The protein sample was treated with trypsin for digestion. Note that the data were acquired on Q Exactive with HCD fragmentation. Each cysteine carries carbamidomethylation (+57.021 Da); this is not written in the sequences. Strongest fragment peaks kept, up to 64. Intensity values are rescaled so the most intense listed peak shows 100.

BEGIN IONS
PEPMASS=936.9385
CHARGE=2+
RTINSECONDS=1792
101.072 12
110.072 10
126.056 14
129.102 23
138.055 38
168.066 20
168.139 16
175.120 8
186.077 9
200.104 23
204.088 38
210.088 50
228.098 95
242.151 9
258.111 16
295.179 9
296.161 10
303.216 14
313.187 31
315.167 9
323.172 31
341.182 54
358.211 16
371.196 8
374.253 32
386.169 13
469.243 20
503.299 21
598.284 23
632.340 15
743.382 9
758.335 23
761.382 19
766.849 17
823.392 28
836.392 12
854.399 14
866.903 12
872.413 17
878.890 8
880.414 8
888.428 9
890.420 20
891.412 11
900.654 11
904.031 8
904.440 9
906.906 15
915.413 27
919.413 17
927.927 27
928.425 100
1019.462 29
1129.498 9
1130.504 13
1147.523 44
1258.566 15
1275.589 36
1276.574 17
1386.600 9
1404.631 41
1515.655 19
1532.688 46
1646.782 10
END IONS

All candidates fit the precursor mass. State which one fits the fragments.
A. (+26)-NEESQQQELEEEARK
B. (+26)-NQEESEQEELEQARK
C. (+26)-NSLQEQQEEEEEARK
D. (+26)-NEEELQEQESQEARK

Option C. A count of matched b and y ions gives 6 for A, 3 for B, 19 for C and 4 for D.

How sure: 0.90
Identified fragments: precursor-17^2+ 928.425, b2 228.098, b3 341.182, b2-18 210.088, y12 1532.688, y9 1147.523, y11 1404.631, y10 1275.589, y3 374.253, a3 313.187, b3-18 323.172, y8 1019.462, y13^2+ 823.392, precursor-18^2+ 927.927, y1-18 129.102, y12-17^2+ 758.335, a2 200.104, b5 598.284, y4 503.299, b4 469.243, y7 890.420, y12-17 1515.655, y6 761.382, y7-18 872.413, y12^2+ 766.849, internal QE 258.111, y10-17 1258.566, y5 632.340, y2 303.216, b7 854.399, internal QEQ 386.169, y9-17 1130.504, y14^2+ 866.903, Imm-Q 101.072, b7-18 836.392, internal LQ 242.151, y11-18 1386.600, y6-18 743.382, internal LQE 371.196